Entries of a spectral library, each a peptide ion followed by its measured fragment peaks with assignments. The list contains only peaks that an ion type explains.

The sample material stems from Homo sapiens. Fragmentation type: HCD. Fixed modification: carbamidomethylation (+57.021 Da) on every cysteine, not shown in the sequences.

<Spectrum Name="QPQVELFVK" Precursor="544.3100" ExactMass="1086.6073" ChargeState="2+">
<mzs>120.081 129.103 130.087 147.113 200.140 208.109 209.093 228.135 228.171 243.134 246.182 337.151 339.165 357.178 372.193 390.204 393.251 422.751 436.220 470.264 489.272 506.335 535.307 564.279 565.264 617.370 635.379 677.362 678.353 734.446 824.432 844.500 845.480 862.504 923.501</mzs>
<intensities>12 19 22 44 12 39 27 6 3 4 28 100 3 4 3 8 29 9 17 3 4 40 62 9 14 9 77 18 13 34 30 4 21 25 16</intensities>
<ion>"F immonium" "y1-H2O+" "y1-NH3+" "y1+" "int(QV-CO)" "b2-H2O+" "b2-NH3+" "int(QV)" "y2-H2O+" "int(EL)" "y2+" "b3-NH3+" "int(QVE-H2O)" "int(QVE)" "int(ELF-H2O)" "int(ELF)" "y3+" "y7-H2O++" "b4-NH3+" "int(QVEL)" "int(VELF)" "y4+" "precursor-H2O++" "b5-H2O+" "b5-NH3+" "y5-H2O+" "y5+" "b6-H2O+" "b6-NH3+" "y6+" "b7-H2O+" "y7-H2O+" "y7-NH3+" "y7+" "b8-H2O+"</ion>
</Spectrum>
Certainty: 0.99

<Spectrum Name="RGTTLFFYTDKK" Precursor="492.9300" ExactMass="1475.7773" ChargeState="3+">
<mzs>120.081 129.102 130.086 136.075 147.112 244.129 257.196 267.148 275.207 283.143 295.143 311.138 327.168 327.676 345.175 362.135 380.144 388.229 390.234 398.213 401.209 416.224 473.268 474.747 491.281 501.314 508.237 511.297 527.210 529.308 636.336 648.381 654.344 676.375 783.402 795.447 801.412 823.442 948.480 986.505</mzs>
<intensities>100 18 3 18 6 7 3 8 22 8 3 4 3 2 4 2 3 3 6 8 5 29 3 3 20 23 3 2 2 73 5 18 43 57 3 8 36 16 11 2</intensities>
<ion>"F immonium" "y1-H2O+" "y1-NH3+" "Y immonium" "y1+" "int(DK)" "y2-H2O+" "int(FF-CO)" "y2+" "int(FY-CO)" "int(FF)" "int(FY)" "int(TDK-H2O)" "y5++" "int(TDK)" "int(YTD-H2O)" "int(YTD)" "a4+" "y3+" "b4-H2O+" "y6++" "b4+" "y4-H2O+" "y7++" "y4+" "a5+" "int(YTDK)" "b5-H2O+" "int(FYTD)" "b5+" "y5-H2O+" "a6+" "y5+" "b6+" "y6-H2O+" "a7+" "y6+" "b7+" "y7+" "b8+"</ion>
</Spectrum>
Certainty: 0.99

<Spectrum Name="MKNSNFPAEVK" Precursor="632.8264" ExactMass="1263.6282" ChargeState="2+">
<mzs>129.103 130.087 147.114 173.093 201.088 243.117 246.183 260.144 298.142 374.189 397.211 463.199 543.318 567.305 575.265 690.387 804.429 891.464 988.482 1005.510 1019.468 1118.536</mzs>
<intensities>100 4 16 3 5 3 29 23 5 12 5 3 45 16 4 18 11 24 11 67 10 4</intensities>
<ion>"y1-H2O+" "y1-NH3+" "y1+" "int(AE-CO)" "int(AE)" "b2-NH3+" "y2+" "b2+" "int(PAE)" "b3+" "int(PAEV)" "int(NSNF)" "y5+" "y10++" "b5+" "y6+" "y7+" "y8+" "y9-NH3+" "y9+" "b9+" "b10+"</ion>
</Spectrum>
Certainty: 0.99

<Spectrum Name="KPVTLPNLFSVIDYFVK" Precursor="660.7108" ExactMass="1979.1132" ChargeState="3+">
<mzs>120.081 129.102 130.086 136.075 147.113 212.102 246.179 325.186 375.728 393.249 539.355 556.315 671.340 750.451 784.420 863.530 883.495 970.525 1117.590</mzs>
<intensities>83 12 4 5 11 14 7 8 12 14 39 23 30 87 76 61 43 100 36</intensities>
<ion>"F immonium" "y1-H2O+" "y1-NH3+" "Y immonium" "y1+" "int(PN)" "y2+" "int(LPN)" "b7++" "y3+" "b5+" "y4+" "y5+" "b7+" "y6+" "b8+" "y7+" "y8+" "y9+"</ion>
</Spectrum>
Certainty: 0.99

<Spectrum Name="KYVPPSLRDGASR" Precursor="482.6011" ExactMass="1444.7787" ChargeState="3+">
<mzs>136.076 175.119 235.145 263.138 264.171 274.155 275.138 292.165 352.524 363.239 373.224 374.205 390.209 391.236 471.247 476.596 476.925 477.260 479.757 505.236 519.279 519.772 528.284 568.813 577.818 659.349 941.488 1038.523 1055.559 1056.570</mzs>
<intensities>5 4 3 1 1 3 8 5 4 3 7 3 10 8 4 1 11 11 8 2 5 16 100 2 55 52 3 1 1 1</intensities>
<ion>"Y immonium" "y1+" "int(YV-CO)" "int(YV)" "a2+" "b2-H2O+" "b2-NH3+" "b2+" "y10+++" "a3+" "b3-H2O+" "b3-NH3+" "y4+" "b3+" "y9-NH3++" "precursor-H2O+++" "precursor-NH3+++" "precursor-NH3+++ M+1" "y9++" "y5+" "y10-H2O++" "y10-NH3++" "y10++" "y11-H2O++" "y11++" "y12++" "y9-NH3+" "y10-NH3+" "y10+" "y10+ M+1"</ion>
</Spectrum>
Certainty: 0.99